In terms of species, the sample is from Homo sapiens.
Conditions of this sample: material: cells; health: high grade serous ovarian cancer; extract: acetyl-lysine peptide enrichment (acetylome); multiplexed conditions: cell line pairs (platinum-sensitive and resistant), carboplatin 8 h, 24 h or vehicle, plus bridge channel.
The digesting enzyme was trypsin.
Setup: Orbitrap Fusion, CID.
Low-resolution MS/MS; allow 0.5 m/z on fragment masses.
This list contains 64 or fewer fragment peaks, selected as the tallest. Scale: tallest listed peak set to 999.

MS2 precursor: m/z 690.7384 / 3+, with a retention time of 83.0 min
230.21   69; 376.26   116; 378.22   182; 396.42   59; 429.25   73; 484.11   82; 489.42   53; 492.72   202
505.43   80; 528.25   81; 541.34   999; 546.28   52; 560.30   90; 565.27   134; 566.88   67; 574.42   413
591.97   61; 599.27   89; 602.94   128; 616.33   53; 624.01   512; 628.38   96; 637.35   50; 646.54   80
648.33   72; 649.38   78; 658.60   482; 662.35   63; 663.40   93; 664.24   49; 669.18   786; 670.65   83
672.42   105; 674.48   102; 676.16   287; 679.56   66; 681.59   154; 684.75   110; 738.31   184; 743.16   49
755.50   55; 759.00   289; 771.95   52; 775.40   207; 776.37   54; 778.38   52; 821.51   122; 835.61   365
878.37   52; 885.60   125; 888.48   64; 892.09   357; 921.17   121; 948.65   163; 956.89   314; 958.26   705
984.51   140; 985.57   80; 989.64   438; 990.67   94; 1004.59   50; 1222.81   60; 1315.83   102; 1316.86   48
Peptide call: [TMT6plex]-AQVARPGGDTIFGK[Acetyl]IIR (very high)
Chemical formula: C90[13C]4H157N26[15N]O25
Precursor mass error: -0.7 ppm
Explained intensity: 45%
Bond coverage: 12 of 16
Assignments: 541.34 b9^2, 658.60 y12^2, 989.64 y8, 835.61 b14^2, 892.09 b15^2, 775.40 y6, 738.31 b5-17, 378.22 b5^2, 948.65 b16^2 or b8-18, 885.60 y16^2, 821.51 y15^2, 684.75 parent-18^3, 1315.83 y12, 628.38 y5, 990.67 y8 13C, 599.27 b4, 484.11 b8^2, 528.25 b3, 649.38 y12-18^2, 429.25 b2, 648.33 b11^2, 888.48 y7, 591.97 b10^2, 755.50 b5, 776.37 y6 13C, 771.95 y14^2, 1316.86 y12 13C